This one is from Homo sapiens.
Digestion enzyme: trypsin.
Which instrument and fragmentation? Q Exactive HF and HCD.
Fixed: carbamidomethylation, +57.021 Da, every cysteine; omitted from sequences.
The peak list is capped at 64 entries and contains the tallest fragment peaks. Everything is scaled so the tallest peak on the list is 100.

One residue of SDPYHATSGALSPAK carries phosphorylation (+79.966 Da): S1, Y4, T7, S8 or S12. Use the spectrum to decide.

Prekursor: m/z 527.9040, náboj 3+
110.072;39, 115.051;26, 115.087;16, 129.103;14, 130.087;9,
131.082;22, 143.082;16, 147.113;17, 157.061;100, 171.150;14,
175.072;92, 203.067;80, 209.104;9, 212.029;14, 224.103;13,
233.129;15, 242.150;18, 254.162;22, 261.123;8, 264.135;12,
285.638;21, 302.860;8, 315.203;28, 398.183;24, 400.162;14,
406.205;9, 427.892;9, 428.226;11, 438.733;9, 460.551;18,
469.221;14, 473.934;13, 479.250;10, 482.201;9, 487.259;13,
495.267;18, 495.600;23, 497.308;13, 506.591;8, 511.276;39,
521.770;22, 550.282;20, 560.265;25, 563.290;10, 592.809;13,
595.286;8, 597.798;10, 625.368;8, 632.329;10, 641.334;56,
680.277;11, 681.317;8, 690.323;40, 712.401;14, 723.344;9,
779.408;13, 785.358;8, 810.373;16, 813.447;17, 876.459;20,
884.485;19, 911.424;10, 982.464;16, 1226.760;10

The modified residue is S12: SDPYHATSGALS(+79.97)PAK. Supporting ion data: y4 at 482.201, y5 at 595.286 and y7 at 723.344. Fit: S12, not S8. Evidence: y4 at 482.201, y7 at 723.344 and y8 at 810.373. Fits S12. Does not fit T7. S12 accounts for y11^2 at 560.265, y8 at 810.373 and y10 at 982.464, which Y4 cannot do.

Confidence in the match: 99%
Fragment matches: 110.072 imm(H), 129.103 y1-H2O, 130.087 y1-NH3, 147.113 y1, 175.072 a2, 203.067 b2, 209.104 int. HA, 233.129 int. PY-CO, 242.150 int. GAL, 261.123 int. PY, 315.203 y3, 398.183 int. PYH, 460.551 y13^3, 469.221 int. PYHA, 482.201 y4, 497.308 y5-H3PO4, 511.276 y11-H3PO4^2, 560.265 y11^2, 592.809 y12-H3PO4^2, 595.286 y5, 625.368 y7-H3PO4, 641.334 y13-H3PO4^2, 681.317 y13-H2O^2, 690.323 y13^2, 712.401 y8-H3PO4, 723.344 y7, 810.373 y8, 813.447 y9-H3PO4, 884.485 y10-H3PO4, 911.424 y9, 982.464 y10